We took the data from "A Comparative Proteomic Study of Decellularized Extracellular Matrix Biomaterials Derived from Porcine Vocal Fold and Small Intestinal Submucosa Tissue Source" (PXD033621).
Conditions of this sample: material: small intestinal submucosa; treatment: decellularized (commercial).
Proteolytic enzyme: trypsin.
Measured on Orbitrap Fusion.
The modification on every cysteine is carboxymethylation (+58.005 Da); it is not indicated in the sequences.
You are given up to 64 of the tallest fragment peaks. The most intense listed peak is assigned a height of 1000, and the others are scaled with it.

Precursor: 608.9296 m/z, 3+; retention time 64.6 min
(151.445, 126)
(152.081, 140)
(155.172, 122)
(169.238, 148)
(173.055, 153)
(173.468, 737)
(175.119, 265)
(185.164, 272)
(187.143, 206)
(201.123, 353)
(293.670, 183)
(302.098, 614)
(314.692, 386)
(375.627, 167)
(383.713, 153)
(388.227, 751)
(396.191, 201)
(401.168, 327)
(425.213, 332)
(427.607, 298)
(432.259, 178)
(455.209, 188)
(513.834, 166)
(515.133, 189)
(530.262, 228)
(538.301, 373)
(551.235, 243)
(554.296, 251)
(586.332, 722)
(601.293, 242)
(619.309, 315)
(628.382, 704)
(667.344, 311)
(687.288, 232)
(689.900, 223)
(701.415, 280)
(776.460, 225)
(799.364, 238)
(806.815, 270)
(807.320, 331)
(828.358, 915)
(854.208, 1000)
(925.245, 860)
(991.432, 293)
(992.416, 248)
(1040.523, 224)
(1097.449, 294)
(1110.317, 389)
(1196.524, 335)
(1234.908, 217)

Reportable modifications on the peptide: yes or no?
None.

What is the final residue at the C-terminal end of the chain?
Arginine, R.

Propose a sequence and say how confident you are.
EDKDAQFYCELSYR
Certainty: near certain, 99%

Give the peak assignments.
175.119 → y1
425.213 → y3
538.301 → y4
667.344 → y5
828.358 → y6
991.432 → y7
687.288 → b6

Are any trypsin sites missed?
Yes: after K3 (1 in all).

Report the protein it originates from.
Cell surface glycoprotein MUC18 (MCAM, A0A8D0R2S8), residues 352 to 365 (not unique: other genes encoding it, 15).